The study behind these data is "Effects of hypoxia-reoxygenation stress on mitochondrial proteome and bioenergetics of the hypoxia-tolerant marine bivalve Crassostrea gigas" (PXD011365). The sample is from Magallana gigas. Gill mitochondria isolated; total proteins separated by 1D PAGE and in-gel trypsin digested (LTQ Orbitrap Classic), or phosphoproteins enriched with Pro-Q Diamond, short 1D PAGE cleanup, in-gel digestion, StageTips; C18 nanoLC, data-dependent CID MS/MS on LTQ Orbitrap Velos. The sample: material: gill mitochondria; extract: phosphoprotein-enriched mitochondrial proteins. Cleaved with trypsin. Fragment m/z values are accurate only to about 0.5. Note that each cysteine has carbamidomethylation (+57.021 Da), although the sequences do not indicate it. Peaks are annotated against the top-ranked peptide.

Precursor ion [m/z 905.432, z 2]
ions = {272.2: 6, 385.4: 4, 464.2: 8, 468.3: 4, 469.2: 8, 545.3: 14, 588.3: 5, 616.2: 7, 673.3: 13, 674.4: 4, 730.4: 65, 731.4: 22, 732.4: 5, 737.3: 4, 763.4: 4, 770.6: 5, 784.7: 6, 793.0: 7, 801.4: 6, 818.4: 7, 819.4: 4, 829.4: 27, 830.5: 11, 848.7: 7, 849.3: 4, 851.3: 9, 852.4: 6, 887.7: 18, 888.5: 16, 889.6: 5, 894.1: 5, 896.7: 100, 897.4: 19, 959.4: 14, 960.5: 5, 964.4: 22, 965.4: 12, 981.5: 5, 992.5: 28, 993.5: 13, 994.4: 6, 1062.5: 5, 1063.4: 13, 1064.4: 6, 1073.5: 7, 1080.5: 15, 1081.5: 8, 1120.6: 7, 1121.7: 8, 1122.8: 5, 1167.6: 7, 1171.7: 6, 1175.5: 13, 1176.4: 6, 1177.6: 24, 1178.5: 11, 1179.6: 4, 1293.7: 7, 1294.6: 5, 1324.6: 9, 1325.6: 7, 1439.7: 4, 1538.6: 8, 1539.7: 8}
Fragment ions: 272.2 y2, 545.3 y4, 673.3 y5, 730.4 y6, 829.4 y7, 992.5 y8, 1177.6 y10, 1324.6 y11, 1439.7 y12, 818.4 b7, 981.5 b8, 1080.5 b9, 1538.6 b13, 468.3 b4-H2O, 469.2 b4-NH3, 616.2 b5-NH3, 801.4 b7-NH3, 964.4 b8-NH3, 1062.5 b9-H2O, 1063.4 b9-NH3, 896.7 prec-H2O++, 674.4 y5 iso1, 731.4 y6 iso1, 819.4 b7 iso1, 830.5 y7 iso1, 965.4 b8-NH3 iso1, 993.5 y8 iso1, 1064.4 b9-NH3 iso1, 1081.5 b9 iso1, 1178.5 y10 iso1, 1325.6 y11 iso1, 1539.7 b13 iso1
Best hit: QLEDFGQYVGQCLPR, 99%
Explained intensity: 68%; Cleavages seen: 9 of 14; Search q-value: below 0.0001; Order not shown by the fragments: Q1-E3, G6-Q7, C12-L13, P14-R15